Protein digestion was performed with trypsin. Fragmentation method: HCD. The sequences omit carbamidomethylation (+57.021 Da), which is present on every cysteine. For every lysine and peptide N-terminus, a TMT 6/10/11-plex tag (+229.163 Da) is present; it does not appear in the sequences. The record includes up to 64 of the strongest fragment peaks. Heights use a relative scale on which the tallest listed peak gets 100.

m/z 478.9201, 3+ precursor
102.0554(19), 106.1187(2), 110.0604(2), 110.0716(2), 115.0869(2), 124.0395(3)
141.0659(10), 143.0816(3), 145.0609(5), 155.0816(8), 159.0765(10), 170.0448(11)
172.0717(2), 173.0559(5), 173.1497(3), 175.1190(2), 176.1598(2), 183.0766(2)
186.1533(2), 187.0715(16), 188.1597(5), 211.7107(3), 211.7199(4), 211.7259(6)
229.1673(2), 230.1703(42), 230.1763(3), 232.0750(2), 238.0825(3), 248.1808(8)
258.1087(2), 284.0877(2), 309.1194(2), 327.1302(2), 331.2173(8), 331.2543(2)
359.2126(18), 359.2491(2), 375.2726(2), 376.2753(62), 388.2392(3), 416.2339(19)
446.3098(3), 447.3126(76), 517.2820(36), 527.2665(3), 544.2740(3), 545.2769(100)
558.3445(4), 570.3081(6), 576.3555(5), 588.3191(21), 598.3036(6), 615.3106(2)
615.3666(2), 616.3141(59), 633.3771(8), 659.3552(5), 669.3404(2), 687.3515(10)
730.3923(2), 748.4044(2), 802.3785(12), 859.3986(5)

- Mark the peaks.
  376.2753: y1+
447.3126: y2+
576.3555: y3+
633.3771: y4+
748.4044: y5+
359.2126: b1+
416.2339: b2+
545.2769: b3+
616.3141: b4+
687.3515: b5+
802.3785: b6+
859.3986: b7+
359.2491: y1-NH3+
558.3445: y3-H2O+
615.3666: y4-H2O+
730.3923: y5-H2O+
527.2665: b3-H2O+
598.3036: b4-H2O+
669.3404: b5-H2O+
331.2173: a1+
388.2392: a2+
517.2820: a3+
588.3191: a4+
659.3552: a5+
115.0869: int(AA-CO)
143.0816: int(AA)
145.0609: int(DG-CO)
159.0765: int(GE-CO)
173.0559: int(DG)
187.0715: int(GE)
258.1087: int(GEA)
102.0554: imm. E
230.1703: tag ion

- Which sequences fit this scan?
  EGEAADGEAK
Probability correct: 0.99
Not ruled out: n/a

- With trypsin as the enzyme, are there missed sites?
  No, none.